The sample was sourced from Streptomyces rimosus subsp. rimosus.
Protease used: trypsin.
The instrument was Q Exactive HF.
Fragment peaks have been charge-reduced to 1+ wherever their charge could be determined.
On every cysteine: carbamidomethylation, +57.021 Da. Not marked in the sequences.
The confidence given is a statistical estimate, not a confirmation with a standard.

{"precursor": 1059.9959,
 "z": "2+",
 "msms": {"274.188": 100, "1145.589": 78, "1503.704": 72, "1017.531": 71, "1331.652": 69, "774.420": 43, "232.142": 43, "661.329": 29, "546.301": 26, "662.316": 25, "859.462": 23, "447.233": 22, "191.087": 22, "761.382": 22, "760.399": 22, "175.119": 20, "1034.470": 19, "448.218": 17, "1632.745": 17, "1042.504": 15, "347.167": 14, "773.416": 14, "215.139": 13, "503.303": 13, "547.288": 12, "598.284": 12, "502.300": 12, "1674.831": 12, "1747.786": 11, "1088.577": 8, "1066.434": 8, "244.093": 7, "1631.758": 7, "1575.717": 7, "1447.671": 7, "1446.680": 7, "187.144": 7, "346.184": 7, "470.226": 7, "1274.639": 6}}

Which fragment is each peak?
- 175.119: y1 +R
- 232.142: y2 +G
- 346.184: y3 +N
- 447.233: y4 +T
- 546.301: y5 +V
- 661.329: y6 +D
- 760.399: y7 +V
- 859.462: y8 +V
- 1017.531: y10 +GT
- 1088.577: y11 +A
- 1145.589: y12 +G
- 1274.639: y13 +E
- 1331.652: y14 +G
- 1446.680: y15 +D
- 1503.704: y16 +G
- 1631.758: y18 +GA
- 215.139: b2 +LT
- 470.226: b5-H2O
- 598.284: b7-H2O
- 187.144: a2
- 244.093: int DGA

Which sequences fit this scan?
1. LTGTDGAGDGEGAGTVVDVTNGR, 0.99